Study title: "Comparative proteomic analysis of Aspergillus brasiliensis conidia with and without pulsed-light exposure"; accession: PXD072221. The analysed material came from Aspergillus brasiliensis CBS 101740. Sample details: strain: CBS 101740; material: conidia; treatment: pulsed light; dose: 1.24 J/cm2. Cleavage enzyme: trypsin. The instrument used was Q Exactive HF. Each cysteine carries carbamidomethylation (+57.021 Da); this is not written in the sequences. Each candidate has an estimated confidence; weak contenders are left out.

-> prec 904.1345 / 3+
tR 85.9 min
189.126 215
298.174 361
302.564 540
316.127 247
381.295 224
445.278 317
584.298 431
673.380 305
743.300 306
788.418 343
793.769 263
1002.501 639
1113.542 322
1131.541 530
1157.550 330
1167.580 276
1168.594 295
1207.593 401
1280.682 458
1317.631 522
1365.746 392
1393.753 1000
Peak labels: 445.28 -> y4, 673.38 -> y6 +LD, 788.42 -> y7 +D, 1002.50 -> y9 +VD, 1131.54 -> y10 +E, 1317.63 -> y11 +W, 1157.55 -> y19^2, 298.17 -> b3 +SPI, 1167.58 -> b10, 584.30 -> b10^2, 1280.68 -> b11 +L, 1393.75 -> b12 +L, 1113.54 -> y10-H2O, 316.13 -> internal-WE
Peptide call: SPIVQELRDELLWEVDDLDQAVK - 0.90
PTMs: none; Calculated mass: 2709.3861 Da; Mass error: -1.6 ppm; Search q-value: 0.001; Source protein: Phosphatidylserine decarboxylase (ASPBRDRAFT_49221, A0A1L9U396); Specificity: one end was not made by the enzyme